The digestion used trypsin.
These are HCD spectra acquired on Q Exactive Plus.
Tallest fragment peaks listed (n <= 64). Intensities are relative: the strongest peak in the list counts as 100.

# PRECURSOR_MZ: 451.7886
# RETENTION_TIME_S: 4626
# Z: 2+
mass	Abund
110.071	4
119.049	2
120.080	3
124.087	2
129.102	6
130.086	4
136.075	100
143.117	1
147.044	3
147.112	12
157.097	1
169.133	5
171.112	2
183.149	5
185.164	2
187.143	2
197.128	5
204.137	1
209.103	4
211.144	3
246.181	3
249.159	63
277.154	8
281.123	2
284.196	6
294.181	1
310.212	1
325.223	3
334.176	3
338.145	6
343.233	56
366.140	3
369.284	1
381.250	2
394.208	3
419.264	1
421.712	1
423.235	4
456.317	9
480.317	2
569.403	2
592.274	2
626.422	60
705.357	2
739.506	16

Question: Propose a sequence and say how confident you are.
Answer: YLGLLPVK (0.99)

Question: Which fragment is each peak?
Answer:
129.102  y(1)-H2O
130.086  y(1)-NH3
136.075  immonium Y
143.117  internal LG-CO
147.112  y(1)
169.133  internal PV-CO
171.112  internal LG
183.149  internal LP-CO
197.128  internal PV
211.144  internal LP
246.181  y(2)
249.159  a(2)
277.154  b(2)
284.196  internal LGL
310.212  internal LPV
325.223  y(3)-H2O
334.176  b(3)
343.233  y(3)
381.250  internal GLLP
456.317  y(4)
569.403  y(5)
626.422  y(6)
739.506  y(7)

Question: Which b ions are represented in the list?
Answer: b2 and b3.

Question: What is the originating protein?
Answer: Prolyl endopeptidase (AXG93_1175s1110, A0A176VP96), residues 867 to 874; it is shared, with other genes numbering 1.

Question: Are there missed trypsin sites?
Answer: None.

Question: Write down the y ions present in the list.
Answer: y1, y2, y3, y4, y5, y6 and y7.